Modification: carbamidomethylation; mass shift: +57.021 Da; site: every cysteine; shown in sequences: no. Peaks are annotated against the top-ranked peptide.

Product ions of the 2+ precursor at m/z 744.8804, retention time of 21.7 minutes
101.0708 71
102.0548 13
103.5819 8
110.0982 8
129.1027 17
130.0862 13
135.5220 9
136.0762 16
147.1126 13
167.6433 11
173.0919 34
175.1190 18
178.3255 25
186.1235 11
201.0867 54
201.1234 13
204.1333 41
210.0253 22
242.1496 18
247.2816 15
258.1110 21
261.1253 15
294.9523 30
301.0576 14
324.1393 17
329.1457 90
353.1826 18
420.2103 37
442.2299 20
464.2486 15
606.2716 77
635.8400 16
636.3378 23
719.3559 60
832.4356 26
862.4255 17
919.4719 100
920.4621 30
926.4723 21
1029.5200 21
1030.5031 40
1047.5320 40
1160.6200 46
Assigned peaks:
y1+ +K	147.1126
y2+ +G	204.1333
y4+ +SE	420.2103
y6+ +GE	606.2716
y7+ +L	719.3559
y8+ +L	832.4356
y9+ +S	919.4719
y10+ +Q	1047.5320
y11+ +L	1160.6200
b2+ +AE	201.0867
b3+ +Q	329.1457
b4+ +L	442.2299
y1-H2O+	129.1027
y1-NH3+	130.0862
y2-H2O+	186.1235
y10-H2O+	1029.5200
y10-NH3+	1030.5031
y12-H2O++	635.8400
a2+	173.0919
int. SL	201.1234
int. QL	242.1496
Q immonium	101.0708
E immonium	102.0548
y12-H2O++ 13C	636.3378
First choice: AEQLQSLLGESEGK (near certain)
Modifications: none
Formula: C62H105N17O25
Share of listed intensity explained: 73%
Cleavages seen: 10 of 13
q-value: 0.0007
Protein match: WD repeat-containing protein 18 (wdr18.S, Q4QR01)
Position in protein: 374-387
Species: Xenopus laevis
Observed mass: 1487.746 Da
Residues the ladder does not order: A1-E2, G9-E10, S11-E12

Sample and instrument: Source organism: Xenopus laevis. Experimental condition: material: egg extract replicating chromatin; fraction: band 09. The sample was digested using trypsin. Instrument = Orbitrap Fusion Lumos.